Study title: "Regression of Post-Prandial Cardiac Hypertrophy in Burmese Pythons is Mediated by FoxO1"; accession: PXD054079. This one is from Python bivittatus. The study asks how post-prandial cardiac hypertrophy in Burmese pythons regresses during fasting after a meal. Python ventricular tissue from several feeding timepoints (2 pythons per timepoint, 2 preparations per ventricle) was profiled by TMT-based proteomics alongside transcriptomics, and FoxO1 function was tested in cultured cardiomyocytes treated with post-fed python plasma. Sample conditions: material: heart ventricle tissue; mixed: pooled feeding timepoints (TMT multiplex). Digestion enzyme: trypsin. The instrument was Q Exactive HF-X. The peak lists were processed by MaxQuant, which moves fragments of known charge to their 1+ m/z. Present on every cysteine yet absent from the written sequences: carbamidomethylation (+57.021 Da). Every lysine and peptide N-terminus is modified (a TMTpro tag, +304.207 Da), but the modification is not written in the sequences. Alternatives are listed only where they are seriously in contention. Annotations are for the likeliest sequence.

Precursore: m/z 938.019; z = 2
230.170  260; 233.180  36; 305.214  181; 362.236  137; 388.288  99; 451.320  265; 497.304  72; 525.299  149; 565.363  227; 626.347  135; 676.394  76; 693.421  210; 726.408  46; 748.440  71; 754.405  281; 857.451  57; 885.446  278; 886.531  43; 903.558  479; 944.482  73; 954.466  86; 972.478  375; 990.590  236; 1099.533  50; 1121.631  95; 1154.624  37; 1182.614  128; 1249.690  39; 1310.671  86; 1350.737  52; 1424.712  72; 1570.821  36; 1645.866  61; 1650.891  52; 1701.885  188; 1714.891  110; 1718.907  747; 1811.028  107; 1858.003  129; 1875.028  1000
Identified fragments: y1 451.320 | y2 565.363 | y3 693.421 | y5 903.558 | y6 990.590 | y7 1121.631 | y8 1249.690 | y9 1350.737 | b1 362.236 | b2 525.299 | b3 626.347 | b4 754.405 | b5 885.446 | b6 972.478 | b8 1182.614 | b9 1310.671 | b10 1424.712 | y3-NH3 676.394 | y5-NH3 886.531 | b6-H2O 954.466 | a2 497.304 | a4 726.408 | a5 857.451 | a6 944.482 | a8 1154.624 | precursor 1875.028 | tag ion 305.214
Interpretation: GYTQMSPIQNK (almost certain, 99%)
Mods: only the fixed ones
Chemical formula: C70[13C]14H137N17[15N]4O24S
Share of listed intensity explained: 72%
Bond coverage: 9 of 10
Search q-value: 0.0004
Protein: Laminin subunit alpha-5-like (LOC103052526, A0A9F5J3R0)
Position in protein: 842-852
Protein's organism: Python bivittatus
Order taken from the database: P7-I8